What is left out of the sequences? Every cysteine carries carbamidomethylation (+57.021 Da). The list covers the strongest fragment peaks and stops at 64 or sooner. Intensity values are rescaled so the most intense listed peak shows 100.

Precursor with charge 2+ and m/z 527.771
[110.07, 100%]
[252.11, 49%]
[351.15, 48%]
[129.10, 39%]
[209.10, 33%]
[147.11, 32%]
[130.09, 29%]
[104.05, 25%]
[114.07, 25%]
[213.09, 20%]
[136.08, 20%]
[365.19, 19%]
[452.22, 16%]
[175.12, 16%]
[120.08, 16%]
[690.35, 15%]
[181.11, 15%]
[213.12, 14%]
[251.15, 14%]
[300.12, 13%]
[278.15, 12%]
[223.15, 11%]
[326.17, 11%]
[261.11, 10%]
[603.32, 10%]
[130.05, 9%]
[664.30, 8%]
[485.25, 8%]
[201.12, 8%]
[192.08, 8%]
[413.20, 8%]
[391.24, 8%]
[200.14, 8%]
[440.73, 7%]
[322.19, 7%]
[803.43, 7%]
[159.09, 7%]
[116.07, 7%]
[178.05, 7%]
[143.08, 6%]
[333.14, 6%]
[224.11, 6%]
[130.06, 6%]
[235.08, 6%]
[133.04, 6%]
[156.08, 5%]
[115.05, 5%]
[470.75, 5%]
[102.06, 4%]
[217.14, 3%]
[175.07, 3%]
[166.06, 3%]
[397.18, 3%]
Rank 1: (+43.01)-AHLSPDLMK (confidence 90%)
Calculated mass: 1053.5277 Da
Bonds covered: 7 of 8
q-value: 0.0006
Labelled peaks:
[110.07, 100%] [imm. H]
[252.11, 49%] [b2]
[351.15, 48%] [?]
[129.10, 39%] [y1-H2O]
[209.10, 33%] [?]
[147.11, 32%] [y1]
[130.09, 29%] [y1-NH3]
[104.05, 25%] [imm. M]
[114.07, 25%] [?]
[213.09, 20%] [internal-PD]
[136.08, 20%] [?]
[365.19, 19%] [b3]
[452.22, 16%] [b4]
[175.12, 16%] [?]
[120.08, 16%] [?]
[690.35, 15%] [y6]
[181.11, 15%] [?]
[213.12, 14%] [?]
[251.15, 14%] [internal-HL]
[300.12, 13%] [internal-SPD]
[278.15, 12%] [y2]
[223.15, 11%] [internal-HL-CO]
[326.17, 11%] [internal-PDL]
[261.11, 10%] [?]
[603.32, 10%] [y5]
[130.05, 9%] [?]
[664.30, 8%] [b6]
[485.25, 8%] [?]
[201.12, 8%] [internal-LS]
[192.08, 8%] [?]
[413.20, 8%] [internal-LSPD]
[391.24, 8%] [y3]
[200.14, 8%] [?]
[440.73, 7%] [?]
[322.19, 7%] [?]
[803.43, 7%] [y7]
[159.09, 7%] [?]
[116.07, 7%] [?]
[178.05, 7%] [?]
[143.08, 6%] [?]
[333.14, 6%] [?]
[224.11, 6%] [a2]
[130.06, 6%] [?]
[235.08, 6%] [?]
[133.04, 6%] [?]
[156.08, 5%] [?]
[115.05, 5%] [b1]
[470.75, 5%] [y8^2+]
[102.06, 4%] [?]
[217.14, 3%] [?]
[175.07, 3%] [?]
[166.06, 3%] [?]
[397.18, 3%] [?]

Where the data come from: The analysed material came from Rattus norvegicus. Sample conditions: method: nanoLC-MS/MS, data-dependent acquisition, label-free. Enzyme: trypsin.